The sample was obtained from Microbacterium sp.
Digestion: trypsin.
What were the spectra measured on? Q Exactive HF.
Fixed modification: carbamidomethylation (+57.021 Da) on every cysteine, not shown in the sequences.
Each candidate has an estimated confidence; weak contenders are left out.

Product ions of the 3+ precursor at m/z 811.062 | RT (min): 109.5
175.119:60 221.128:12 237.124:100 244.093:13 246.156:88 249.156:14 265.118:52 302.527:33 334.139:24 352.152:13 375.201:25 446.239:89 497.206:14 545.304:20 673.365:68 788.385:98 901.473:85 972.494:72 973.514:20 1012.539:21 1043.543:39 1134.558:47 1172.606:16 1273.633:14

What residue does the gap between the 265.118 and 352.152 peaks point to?
Observed difference: 87.034. Matching residue: serine (S). Residue mass: 87.032.

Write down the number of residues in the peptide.
23 residues in total.

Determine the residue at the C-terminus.
Residue: arginine (R).

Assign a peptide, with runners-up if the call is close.
TYSYLGPAGTFTEAALDQVAEAR (99%)

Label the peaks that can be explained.
y1 = 175.12, a2 = 237.12, int(DQ) = 244.09, y2 = 246.16, b2 = 265.12, b3-H2O = 334.14, b3 = 352.15, y3 = 375.20, y4 = 446.24, b4-H2O = 497.21, y5 = 545.30, y6 = 673.37, y7 = 788.39, y8 = 901.47, y9 = 972.49, y10 = 1043.54, y11 = 1172.61, y12 = 1273.63

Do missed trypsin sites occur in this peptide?
No, none.

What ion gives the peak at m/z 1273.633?
You are looking at y12 at m/z 1273.633, which corresponds to the last 12 residues (TEAALDQVAEAR), charge 1+.